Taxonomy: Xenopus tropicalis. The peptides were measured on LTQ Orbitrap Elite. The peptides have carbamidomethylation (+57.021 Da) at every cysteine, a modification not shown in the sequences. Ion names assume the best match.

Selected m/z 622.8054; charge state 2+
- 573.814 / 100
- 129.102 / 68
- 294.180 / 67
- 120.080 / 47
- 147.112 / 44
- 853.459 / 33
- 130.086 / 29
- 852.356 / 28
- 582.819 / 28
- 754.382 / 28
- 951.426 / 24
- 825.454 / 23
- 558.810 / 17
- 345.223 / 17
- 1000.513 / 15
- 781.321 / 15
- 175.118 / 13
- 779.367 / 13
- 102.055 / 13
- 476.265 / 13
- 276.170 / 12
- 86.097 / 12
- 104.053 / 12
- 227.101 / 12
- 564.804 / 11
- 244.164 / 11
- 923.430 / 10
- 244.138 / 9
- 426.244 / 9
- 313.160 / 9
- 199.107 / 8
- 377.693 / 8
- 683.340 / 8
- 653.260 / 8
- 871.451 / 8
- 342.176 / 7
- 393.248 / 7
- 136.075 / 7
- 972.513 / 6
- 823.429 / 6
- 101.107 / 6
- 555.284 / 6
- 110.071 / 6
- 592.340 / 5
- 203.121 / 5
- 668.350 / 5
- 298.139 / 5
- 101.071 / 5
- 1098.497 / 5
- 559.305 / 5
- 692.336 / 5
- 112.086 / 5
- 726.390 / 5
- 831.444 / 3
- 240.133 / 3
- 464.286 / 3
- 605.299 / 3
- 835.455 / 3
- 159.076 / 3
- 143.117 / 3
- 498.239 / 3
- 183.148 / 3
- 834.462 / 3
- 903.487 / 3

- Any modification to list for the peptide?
  Yes. Mods: phosphorylation on S3.

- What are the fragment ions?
  147.112 [y(1)+ +K], 294.180 [y(2)+ +F], 393.248 [y(3)+ +V], 464.286 [y(4)+ +A], 592.340 [y(5)+ +Q], 834.462 [y(7)+ +LE], 244.138 [b(2)+ +RS], 653.260 [b(5)+ +S(ph)LE], 781.321 [b(6)+ +Q], 852.356 [b(7)+ +A], 951.426 [b(8)+ +V], 1098.497 [b(9)+ +F], 129.102 [y(1)-H2O+], 130.086 [y(1)-NH3+], 276.170 [y(2)-H2O+], 903.487 [y(8)-H3PO4+], 313.160 [b(3)-H3PO4+], 426.244 [b(4)-H3PO4+], 555.284 [b(5)-H3PO4+], 683.340 [b(6)-H3PO4+], 342.176 [b(6)-H3PO4++], 754.382 [b(7)-H3PO4+], 377.693 [b(7)-H3PO4++], 853.459 [b(8)-H3PO4+], 1000.513 [b(9)-H3PO4+], 923.430 [a(8)+], 573.814 [p-H3PO4++], 86.097 [immonium L/I], 101.071 [immonium Q], 101.107 [immonium K], 102.055 [immonium E], 112.086 [immonium R-NH3], 120.080 [immonium F]

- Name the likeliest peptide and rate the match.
  1. RSS(ph)LEQAVFK (0.95)
2. RS(ph)SLEQAVFK (0.05)

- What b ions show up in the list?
  b2, b5, b6, b7, b8 and b9.

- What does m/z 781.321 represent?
  The signal at m/z 781.321 is annotated b(6)+: the first 6 residues (RSSLEQ), charge 1+.

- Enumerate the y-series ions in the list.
  y1, y2, y3, y4, y5 and y7.